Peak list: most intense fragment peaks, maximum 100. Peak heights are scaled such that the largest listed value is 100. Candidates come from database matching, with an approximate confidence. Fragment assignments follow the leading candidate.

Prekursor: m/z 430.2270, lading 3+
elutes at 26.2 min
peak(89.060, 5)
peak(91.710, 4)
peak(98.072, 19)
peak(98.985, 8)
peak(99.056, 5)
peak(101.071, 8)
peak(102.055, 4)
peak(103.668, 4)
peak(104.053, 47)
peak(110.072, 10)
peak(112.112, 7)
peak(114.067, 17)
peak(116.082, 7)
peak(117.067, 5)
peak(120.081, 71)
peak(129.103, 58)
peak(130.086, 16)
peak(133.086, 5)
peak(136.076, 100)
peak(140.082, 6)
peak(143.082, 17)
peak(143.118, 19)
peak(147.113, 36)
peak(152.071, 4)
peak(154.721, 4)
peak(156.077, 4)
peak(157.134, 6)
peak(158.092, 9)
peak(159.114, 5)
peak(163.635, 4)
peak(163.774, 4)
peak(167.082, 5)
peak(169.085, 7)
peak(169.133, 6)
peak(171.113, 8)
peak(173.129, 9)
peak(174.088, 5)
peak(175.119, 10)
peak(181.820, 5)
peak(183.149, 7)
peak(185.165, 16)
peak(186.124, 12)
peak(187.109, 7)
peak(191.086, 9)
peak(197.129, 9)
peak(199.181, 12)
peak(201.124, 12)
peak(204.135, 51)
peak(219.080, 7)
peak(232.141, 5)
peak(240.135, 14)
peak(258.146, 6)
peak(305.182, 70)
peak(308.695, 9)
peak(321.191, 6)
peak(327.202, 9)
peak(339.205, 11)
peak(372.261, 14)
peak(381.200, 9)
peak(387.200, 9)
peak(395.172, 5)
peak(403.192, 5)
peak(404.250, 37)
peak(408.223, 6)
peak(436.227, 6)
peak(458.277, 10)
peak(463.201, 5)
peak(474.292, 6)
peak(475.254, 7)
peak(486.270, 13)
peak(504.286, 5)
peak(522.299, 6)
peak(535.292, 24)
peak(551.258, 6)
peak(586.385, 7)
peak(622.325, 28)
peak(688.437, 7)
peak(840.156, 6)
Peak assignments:
y(1) +K: 147.113
y(2) +G: 204.135
y(3) +T: 305.182
y(4) +V: 404.250
y(5) +M: 535.292
y(6) +S: 622.325
b(2) +EK: 258.146
b(4) +VF: 504.286
y(1)-H2O: 129.103
y(1)-NH3: 130.086
y(2)-H2O: 186.124
y(2)-NH3: 187.109
b(2)-H2O: 240.135
b(3)-H2O: 339.205
b(4)-H2O: 486.270
a(1): 102.055
internal VT-CO: 173.129
internal SM-CO: 191.086
internal VT: 201.124
internal SM: 219.080
Imm-M: 104.053
Imm-F: 120.081
Imm-Y: 136.076
Shortlist:
1) EKVFYSMVTGK (confidence 99%)
Modified residues: none
Explained intensity: 60%
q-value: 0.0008
Organism: Anaerostipes caccae
Observed mass: 1287.659 Da
Order taken from the database: E1-K2, V3-F4

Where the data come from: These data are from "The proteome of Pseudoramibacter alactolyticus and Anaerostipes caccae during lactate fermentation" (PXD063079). Species in the dataset: Anaerostipes caccae and Pseudoramibacter alactolyticus. Experimental condition: material: cells; time: mid-exponential phase. Proteins were digested with trypsin. Instrument: Q Exactive, HCD.